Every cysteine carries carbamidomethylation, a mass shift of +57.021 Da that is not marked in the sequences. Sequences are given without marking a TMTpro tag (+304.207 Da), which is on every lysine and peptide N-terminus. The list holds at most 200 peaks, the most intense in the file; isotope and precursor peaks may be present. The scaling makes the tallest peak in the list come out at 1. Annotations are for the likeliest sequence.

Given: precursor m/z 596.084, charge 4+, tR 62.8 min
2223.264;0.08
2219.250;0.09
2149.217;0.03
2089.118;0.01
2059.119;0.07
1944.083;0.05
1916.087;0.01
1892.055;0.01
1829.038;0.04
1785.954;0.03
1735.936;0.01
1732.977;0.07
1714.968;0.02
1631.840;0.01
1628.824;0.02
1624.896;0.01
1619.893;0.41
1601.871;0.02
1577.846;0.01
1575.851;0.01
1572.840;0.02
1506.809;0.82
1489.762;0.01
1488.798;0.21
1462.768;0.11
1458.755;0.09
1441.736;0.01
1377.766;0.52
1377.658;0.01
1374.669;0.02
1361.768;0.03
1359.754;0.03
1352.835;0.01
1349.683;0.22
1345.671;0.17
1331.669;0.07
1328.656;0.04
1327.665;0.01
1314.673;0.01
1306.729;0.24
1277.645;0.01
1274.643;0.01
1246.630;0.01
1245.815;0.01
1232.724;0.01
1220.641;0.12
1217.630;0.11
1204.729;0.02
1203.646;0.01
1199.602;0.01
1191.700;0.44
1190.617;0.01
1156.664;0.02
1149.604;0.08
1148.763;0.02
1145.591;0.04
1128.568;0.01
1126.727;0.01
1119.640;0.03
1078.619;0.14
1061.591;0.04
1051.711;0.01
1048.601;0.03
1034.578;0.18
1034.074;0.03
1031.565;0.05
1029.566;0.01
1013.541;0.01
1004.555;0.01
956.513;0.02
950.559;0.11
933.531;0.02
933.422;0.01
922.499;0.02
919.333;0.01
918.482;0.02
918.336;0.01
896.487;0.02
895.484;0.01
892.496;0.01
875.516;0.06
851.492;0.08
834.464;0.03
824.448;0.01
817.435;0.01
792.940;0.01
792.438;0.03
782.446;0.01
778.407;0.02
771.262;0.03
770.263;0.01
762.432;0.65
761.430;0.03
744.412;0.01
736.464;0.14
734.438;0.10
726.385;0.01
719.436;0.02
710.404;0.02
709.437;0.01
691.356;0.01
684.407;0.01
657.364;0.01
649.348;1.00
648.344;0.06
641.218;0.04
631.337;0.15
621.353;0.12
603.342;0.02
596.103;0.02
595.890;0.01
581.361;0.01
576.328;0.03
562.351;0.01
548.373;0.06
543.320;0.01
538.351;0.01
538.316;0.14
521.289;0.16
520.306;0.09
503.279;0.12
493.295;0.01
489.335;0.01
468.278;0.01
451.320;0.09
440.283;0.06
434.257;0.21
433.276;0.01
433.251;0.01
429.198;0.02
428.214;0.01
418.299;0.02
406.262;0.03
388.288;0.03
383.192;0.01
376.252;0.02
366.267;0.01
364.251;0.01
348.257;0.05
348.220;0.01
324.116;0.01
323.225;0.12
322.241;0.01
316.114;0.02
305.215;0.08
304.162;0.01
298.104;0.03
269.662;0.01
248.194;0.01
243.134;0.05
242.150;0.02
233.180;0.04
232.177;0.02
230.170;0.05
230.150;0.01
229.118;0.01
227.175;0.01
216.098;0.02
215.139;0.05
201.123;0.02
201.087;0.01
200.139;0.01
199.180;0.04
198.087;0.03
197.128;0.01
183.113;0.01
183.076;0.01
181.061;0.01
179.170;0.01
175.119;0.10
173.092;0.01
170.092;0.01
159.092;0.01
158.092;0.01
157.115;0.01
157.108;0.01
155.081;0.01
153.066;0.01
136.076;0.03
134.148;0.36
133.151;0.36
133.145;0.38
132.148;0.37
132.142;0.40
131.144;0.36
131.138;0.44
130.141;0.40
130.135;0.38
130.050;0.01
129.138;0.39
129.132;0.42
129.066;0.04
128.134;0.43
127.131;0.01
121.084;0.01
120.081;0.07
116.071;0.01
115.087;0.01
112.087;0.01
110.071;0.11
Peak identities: y1 175.119; y2 304.162; y3 736.464; y4 851.492; y5 950.559; y6 1078.619; y7 1191.700; y8 1306.729; y9 1377.766; y10 1506.809; y11 1619.893; y12 1732.977; b1 434.257; b2 521.289; b3 649.348; b4 762.432; b5 875.516; b6 1004.555; b8 1190.617; y1-H2O 157.108; y1-NH3 158.092; y3-NH3 719.436; y4-NH3 834.464; y5-NH3 933.531; y6-NH3 1061.591; y9-H2O 1359.754; y10-H2O 1488.798; y11-H2O 1601.871; y12-H2O 1714.968; b2-H2O 503.279; b3-H2O 631.337; b12-NH3 1628.824; a1 406.262; a2 493.295; a3 621.353; a4 734.438; internal EA-CO 173.092; internal EA-H2O 183.076; internal SQ-H2O 198.087; internal LL-CO 199.180; internal EA 201.087; internal DL-CO 201.123; internal LE-CO 215.139; internal SQ 216.098; internal LL 227.175; internal DL 229.118; internal QL 242.150; internal LE 243.134; internal EAD-H2O 298.104; internal EAD 316.114; internal ADLQ 428.214; internal LEAD 429.198; internal KE 562.351; immonium R-NH3 112.087; cleaved tag 305.215; reporter ion 127.131; reporter ion 128.134; reporter ion 129.132; reporter ion 129.138; reporter ion 130.135; reporter ion 130.141; reporter ion 131.138; reporter ion 131.144; reporter ion 132.142; reporter ion 132.148; reporter ion 133.145; reporter ion 133.151; reporter ion 134.148
Best hit: ESQLLEADLQVDKER
P(correct): 0.99
Modified residues: only the fixed ones; Formula: C90[13C]14H175N23[15N]4O35; Calculated monoisotopic mass: 2380.3095 Da; Matched intensity: 74%; Backbone bonds with an ion: 14 of 14; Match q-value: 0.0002; Protein: Oligophrenin-1 (Ophn1, P0CAX5); Position in protein: 157-171; Organism: Rattus norvegicus; Precursor neutral mass: 2380.307 Da; Residues whose order the peaks leave open: none

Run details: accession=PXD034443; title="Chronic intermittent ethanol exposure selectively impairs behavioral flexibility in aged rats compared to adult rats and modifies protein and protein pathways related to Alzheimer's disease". Organism of origin: Rattus norvegicus. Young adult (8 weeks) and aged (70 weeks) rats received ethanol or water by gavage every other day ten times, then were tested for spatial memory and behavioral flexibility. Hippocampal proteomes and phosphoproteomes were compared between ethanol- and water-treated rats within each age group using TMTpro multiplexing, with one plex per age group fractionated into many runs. Enzymatic digestion was performed using trypsin. The instrument was Q Exactive HF.